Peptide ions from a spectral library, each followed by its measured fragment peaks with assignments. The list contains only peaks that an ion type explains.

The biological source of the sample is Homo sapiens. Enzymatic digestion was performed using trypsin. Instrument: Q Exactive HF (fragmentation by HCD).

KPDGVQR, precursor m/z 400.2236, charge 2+
112.086	1	imm(R-NH3)
175.118	16	y1
208.142	4	b2-H2O
209.127	3	b2-NH3
213.087	4	int. PD
226.154	5	b2
270.109	3	int. PDG
286.150	4	y2-NH3
323.170	2	b3-H2O
336.176	21	y6++
341.180	5	b3
391.712	10	precursor-NH3++
459.266	52	y4
557.263	4	y5-NH3
574.293	31	y5
653.330	3	y6-H2O
654.320	5	y6-NH3
671.345	100	y6
Posterior probability: 98%